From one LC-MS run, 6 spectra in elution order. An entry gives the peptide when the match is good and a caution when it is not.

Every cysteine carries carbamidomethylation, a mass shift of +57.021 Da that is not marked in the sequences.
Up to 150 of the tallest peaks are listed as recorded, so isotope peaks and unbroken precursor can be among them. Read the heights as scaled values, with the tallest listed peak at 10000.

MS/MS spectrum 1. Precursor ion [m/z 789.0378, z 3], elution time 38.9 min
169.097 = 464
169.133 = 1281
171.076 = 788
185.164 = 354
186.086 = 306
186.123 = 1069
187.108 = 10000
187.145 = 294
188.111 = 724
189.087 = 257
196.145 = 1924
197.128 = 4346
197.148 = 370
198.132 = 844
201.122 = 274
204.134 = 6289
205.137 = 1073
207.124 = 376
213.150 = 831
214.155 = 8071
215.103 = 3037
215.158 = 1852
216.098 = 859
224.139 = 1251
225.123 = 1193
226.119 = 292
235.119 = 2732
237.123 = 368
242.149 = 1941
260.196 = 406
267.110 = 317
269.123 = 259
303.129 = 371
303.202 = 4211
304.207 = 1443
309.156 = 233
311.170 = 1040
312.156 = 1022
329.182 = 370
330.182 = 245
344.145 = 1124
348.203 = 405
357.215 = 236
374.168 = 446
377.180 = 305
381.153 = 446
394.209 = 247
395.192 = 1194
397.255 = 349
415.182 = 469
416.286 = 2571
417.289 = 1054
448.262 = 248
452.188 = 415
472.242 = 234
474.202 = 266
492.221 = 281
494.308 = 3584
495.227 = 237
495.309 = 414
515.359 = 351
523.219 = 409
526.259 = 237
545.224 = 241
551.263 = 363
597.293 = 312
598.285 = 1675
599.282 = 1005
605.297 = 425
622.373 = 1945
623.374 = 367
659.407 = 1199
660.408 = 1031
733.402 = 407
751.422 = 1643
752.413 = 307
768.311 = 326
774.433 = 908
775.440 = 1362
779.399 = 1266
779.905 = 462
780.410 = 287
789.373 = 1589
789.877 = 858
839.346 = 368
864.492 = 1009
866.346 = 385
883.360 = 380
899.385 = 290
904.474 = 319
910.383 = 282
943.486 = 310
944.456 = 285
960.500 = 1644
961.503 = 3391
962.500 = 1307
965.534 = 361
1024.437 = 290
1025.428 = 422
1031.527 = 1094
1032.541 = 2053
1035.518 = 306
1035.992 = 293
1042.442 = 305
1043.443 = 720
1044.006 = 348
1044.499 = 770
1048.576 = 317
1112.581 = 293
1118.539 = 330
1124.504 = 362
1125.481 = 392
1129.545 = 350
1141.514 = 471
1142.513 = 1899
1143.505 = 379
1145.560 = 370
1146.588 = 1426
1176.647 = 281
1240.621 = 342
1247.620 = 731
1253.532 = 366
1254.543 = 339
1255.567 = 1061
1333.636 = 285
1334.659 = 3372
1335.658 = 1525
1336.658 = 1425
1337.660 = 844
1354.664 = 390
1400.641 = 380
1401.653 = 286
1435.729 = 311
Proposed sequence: DIDAANEHVCGAM[Oxidation]TLEGAPHLK
Est. probability: 90%
Marked peaks:
260.196 y2
397.255 y3
494.308 y4
622.373 y6
751.422 y7
864.492 y8
965.534 y9
1112.581 y10
1240.621 y12
1400.641 y13
344.145 b3
415.182 b4
866.346 b8
1125.481 b10
1253.532 b12
733.402 y7-H2O
1048.576 y10-CH4SO
1336.658 y13-CH4SO
1435.729 y14-CH4SO
201.122 a2
495.309 y4 isotope
623.374 y6 isotope
1254.543 b12 isotope
1337.660 y13-CH4SO isotope
1401.653 y13 isotope

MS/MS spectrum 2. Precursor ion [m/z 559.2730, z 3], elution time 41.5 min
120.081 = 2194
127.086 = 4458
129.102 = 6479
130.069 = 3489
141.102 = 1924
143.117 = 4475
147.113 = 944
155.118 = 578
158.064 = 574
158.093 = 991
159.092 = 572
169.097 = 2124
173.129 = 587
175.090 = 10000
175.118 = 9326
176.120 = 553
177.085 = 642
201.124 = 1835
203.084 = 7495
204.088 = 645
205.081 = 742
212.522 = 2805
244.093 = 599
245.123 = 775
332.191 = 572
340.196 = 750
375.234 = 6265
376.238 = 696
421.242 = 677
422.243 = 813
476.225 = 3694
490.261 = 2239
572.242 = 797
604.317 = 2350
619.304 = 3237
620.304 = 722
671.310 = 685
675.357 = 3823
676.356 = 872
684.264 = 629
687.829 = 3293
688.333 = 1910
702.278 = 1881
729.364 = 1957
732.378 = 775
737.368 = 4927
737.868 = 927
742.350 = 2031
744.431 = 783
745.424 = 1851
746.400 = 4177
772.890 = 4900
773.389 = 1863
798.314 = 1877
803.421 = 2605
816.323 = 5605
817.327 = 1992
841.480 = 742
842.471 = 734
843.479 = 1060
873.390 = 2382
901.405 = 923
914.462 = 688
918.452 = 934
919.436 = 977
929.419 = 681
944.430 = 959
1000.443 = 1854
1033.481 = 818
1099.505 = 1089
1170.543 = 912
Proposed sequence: EWRDDNLAAKWDR with an M+1 precursor
Est. probability: 99%
Marked peaks:
175.118 y1
476.225 y3
604.317 y4
675.357 y5
746.400 y6
702.278 b5
816.323 b6
929.419 b7
1000.443 b8
158.093 y1-NH3
729.364 y6-NH3
421.242 y7-H2O^2+
684.264 b5-H2O
798.314 b6-H2O
159.092 immonium W
176.120 y1 isotope
676.356 y5 isotope
817.327 b6 isotope

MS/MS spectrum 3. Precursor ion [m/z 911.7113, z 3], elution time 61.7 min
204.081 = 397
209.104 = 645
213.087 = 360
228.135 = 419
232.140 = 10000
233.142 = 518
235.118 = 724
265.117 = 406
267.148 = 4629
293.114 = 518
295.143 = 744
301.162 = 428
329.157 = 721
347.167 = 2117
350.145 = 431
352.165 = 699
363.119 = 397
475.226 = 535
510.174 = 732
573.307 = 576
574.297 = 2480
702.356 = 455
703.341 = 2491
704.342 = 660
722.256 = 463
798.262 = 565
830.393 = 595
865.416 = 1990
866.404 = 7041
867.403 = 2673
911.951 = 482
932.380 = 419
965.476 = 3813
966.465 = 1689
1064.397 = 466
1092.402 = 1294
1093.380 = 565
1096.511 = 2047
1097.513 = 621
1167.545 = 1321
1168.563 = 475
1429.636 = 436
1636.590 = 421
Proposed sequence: FFGACPHDCPDTCSMIYEVVDGR
Est. probability: 90%
Marked peaks:
232.140 y2
347.167 y3
1168.563 y10
1429.636 y12
295.143 b2
352.165 b3
1092.402 b9
329.157 y3-H2O
267.148 a2
350.145 int PHD
510.174 int CPHD
722.256 int PHDCPD
233.142 y2 isotope

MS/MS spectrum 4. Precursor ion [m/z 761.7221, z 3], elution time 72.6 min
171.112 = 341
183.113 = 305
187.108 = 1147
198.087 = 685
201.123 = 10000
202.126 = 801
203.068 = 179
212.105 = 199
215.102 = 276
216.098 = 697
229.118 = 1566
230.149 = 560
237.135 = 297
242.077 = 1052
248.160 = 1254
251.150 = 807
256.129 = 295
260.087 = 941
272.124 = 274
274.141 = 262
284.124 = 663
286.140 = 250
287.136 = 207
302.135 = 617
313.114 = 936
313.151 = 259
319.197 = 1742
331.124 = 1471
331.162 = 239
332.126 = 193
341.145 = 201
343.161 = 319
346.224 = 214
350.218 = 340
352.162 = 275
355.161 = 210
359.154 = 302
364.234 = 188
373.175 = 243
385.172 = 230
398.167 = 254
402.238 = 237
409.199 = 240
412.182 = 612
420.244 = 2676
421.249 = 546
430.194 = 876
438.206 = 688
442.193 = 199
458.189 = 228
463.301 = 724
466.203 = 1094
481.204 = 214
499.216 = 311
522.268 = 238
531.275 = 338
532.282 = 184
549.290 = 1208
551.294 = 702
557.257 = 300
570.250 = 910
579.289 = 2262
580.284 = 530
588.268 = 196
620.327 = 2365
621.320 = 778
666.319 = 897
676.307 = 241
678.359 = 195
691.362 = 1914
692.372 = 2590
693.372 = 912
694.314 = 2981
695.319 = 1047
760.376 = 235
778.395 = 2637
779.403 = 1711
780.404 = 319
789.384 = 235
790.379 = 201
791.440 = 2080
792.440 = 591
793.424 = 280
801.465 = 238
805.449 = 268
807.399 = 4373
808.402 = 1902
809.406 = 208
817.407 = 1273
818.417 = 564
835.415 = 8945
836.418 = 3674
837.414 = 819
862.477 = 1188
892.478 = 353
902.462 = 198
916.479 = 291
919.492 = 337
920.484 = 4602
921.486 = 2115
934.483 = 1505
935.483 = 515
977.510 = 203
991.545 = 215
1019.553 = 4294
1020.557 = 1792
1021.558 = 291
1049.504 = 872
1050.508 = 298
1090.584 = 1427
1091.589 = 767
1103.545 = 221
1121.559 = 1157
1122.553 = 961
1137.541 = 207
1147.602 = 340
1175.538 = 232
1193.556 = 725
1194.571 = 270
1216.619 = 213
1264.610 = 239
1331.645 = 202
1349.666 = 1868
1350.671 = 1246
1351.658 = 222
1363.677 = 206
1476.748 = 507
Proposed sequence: DLGGDVHILVVGSDVGSAAETAAK with an M+2 precursor
Est. probability: 60%
Marked peaks:
229.118 b2
286.140 b3
343.161 b4
458.189 b5
557.257 b6
694.314 b7
807.399 b8
920.484 b9
1019.553 b10
187.108 y4-NH3^2+
676.307 b7-H2O
789.384 b8-H2O
201.123 a2
430.194 a5
666.319 a7
779.403 a8
198.087 int GSA-H2O
216.098 int GSA
242.077 int GSD-H2O
260.087 int GSD
272.124 int GDV
284.124 int SDV-H2O
287.136 int GSAA
302.135 int SDV
350.218 int VHI
352.162 int DVH
359.154 int VGSD
364.234 int HIL
373.175 int AAET
463.301 int VHIL
202.126 a2 isotope
695.319 b7 isotope
780.404 a8 isotope
808.402 b8 isotope
809.406 b8 2nd isotope
921.486 b9 isotope
1020.557 b10 isotope
1021.558 b10 2nd isotope

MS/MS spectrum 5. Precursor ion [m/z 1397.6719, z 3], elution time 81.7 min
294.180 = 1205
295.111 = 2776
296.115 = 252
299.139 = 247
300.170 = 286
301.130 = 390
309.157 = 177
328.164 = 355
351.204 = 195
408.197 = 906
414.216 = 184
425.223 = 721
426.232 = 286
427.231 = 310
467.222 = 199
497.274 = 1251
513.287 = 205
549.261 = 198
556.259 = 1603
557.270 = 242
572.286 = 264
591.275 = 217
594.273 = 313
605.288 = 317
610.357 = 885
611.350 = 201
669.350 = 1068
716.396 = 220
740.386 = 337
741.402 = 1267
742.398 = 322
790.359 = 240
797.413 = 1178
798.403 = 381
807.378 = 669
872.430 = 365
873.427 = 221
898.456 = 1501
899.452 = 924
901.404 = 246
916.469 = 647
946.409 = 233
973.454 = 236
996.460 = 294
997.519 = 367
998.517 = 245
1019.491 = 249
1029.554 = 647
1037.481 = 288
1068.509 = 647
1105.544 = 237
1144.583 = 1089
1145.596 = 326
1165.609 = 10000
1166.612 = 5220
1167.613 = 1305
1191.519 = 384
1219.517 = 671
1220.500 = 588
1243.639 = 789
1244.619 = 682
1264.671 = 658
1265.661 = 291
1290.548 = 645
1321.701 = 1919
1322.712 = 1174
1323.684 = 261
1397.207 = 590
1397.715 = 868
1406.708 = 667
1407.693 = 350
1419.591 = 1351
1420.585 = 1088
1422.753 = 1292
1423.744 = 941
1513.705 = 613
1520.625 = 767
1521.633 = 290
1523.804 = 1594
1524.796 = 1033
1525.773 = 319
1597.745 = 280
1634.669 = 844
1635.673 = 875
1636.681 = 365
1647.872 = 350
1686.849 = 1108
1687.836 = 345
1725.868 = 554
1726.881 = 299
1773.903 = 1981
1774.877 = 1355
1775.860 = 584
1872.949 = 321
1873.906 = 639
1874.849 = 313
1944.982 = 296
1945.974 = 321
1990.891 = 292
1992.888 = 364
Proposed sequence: YMIWNVCDHAETNKEVGAQAVSYTTGVPAVTGAIMMFK with an M+1 precursor
Est. probability: 95%
Marked peaks:
294.180 y2
425.223 y3
556.259 y4
669.350 y5
740.386 y6
797.413 y7
898.456 y8
997.519 y9
1165.609 y11
1264.671 y12
1321.701 y13
1422.753 y14
1523.804 y15
1686.849 y16
1773.903 y17
1872.949 y18
295.111 b2
408.197 b3
594.273 b4
807.378 b6
1219.517 b9
1290.548 b10
1419.591 b11
1520.625 b12
1634.669 b13
946.409 b15^2+
1990.891 b16
790.359 b6-NH3
1874.849 b35-NH3^2+
300.170 int IW
301.130 int WN
328.164 int GAQA
414.216 int IWN
426.232 int PAVTG
497.274 int PAVTGA
296.115 b2 isotope
899.452 y8 isotope
998.517 y9 isotope
1166.612 y11 isotope
1167.613 y11 2nd isotope
1322.712 y13 isotope
1420.585 b11 isotope
1521.633 b12 isotope
1524.796 y15 isotope
1635.673 b13 isotope
1636.681 b13 2nd isotope

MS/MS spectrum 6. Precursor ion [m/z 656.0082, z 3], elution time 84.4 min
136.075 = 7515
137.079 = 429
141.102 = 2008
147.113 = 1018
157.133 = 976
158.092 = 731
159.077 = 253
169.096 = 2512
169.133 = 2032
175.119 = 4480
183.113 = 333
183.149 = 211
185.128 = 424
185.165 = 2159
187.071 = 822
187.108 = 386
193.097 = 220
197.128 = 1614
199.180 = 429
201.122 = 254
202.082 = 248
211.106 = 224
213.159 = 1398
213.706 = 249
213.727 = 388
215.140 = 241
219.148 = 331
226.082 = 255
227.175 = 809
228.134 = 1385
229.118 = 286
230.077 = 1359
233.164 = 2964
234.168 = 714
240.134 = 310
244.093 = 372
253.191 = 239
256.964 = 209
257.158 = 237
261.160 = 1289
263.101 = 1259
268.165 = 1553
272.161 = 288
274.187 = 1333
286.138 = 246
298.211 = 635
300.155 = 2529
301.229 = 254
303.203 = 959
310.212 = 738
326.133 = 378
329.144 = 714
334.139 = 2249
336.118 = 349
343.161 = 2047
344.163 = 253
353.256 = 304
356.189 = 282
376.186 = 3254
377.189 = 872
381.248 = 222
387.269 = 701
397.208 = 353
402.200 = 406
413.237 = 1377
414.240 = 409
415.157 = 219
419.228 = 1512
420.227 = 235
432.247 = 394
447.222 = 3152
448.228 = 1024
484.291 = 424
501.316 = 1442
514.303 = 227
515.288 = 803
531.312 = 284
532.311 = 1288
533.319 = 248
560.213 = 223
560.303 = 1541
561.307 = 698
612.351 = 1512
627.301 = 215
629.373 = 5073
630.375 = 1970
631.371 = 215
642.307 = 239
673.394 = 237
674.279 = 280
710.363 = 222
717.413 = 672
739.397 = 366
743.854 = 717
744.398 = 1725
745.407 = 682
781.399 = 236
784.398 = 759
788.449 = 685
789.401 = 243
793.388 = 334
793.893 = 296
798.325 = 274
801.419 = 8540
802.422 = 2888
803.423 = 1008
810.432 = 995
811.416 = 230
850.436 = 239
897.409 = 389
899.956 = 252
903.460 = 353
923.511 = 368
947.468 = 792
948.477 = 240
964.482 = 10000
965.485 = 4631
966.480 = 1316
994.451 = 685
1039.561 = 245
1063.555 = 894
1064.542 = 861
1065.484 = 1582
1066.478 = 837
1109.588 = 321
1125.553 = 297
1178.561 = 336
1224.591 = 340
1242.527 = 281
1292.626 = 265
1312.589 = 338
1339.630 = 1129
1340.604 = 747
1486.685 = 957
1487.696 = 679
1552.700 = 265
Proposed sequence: APVIVFDDADIASVVEGVK plus a sodium ion in place of a proton (+21.982 Da), site not determined
Est. probability: 40%
Marked peaks:
147.113 y1
303.203 y3
432.247 y4
531.312 y5
717.413 y7
788.449 y8
1109.588 y11
1339.630 y13
743.854 y14^2+
793.388 y15^2+
169.096 b2
268.165 b3
381.248 b4
1065.484 b10
1178.561 b11
257.158 y5-H2O^2+
141.102 a2
353.256 a4
793.893 y15^2+ isotope

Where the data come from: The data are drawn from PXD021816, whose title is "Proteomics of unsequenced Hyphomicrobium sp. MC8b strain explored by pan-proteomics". Organism: Hyphomicrobium sp. MC8b. Conditions of this sample: strain: MC8b; material: cells; medium: mineral minimal medium; time: exponential phase; genome: PRJEB40967. The proteins were cleaved with trypsin. The experiment used Q Exactive HF as its mass spectrometer.